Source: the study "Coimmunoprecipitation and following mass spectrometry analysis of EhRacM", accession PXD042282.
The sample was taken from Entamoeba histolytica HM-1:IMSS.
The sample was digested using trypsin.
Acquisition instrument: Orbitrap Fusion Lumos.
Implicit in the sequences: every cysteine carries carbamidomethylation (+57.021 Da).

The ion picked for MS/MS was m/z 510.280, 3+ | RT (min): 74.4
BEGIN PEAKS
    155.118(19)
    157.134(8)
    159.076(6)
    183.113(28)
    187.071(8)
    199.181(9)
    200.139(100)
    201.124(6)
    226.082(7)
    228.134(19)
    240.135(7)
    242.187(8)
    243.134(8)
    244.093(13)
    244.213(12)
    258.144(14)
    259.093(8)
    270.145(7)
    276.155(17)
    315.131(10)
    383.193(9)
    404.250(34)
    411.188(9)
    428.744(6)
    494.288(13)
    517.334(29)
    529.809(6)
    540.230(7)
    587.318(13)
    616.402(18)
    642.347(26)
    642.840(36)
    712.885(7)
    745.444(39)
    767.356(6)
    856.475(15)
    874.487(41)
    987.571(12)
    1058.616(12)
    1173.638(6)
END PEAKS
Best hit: NLQDALEEVIKEK - 0.99
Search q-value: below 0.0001
Residues the ladder does not order: N1-L2, E12-K13
Fragment annotation:
159.076	int DA-CO
187.071	int DA
200.139	a2
228.134	b2
242.187	int IK
243.134	int LE
244.093	int QD
258.144	y2-H2O
259.093	int EE
276.155	y2
315.131	int QDA
404.250	y3
428.744	y7-H2O 2+
494.288	y8 2+
517.334	y4
529.809	y9 2+
587.318	y10 2+
616.402	y5
642.347	y11-H2O 2+
642.840	y11-NH3 2+
745.444	y6
767.356	b7-NH3
856.475	y7-H2O
874.487	y7
987.571	y8
1058.616	y9
1173.638	y10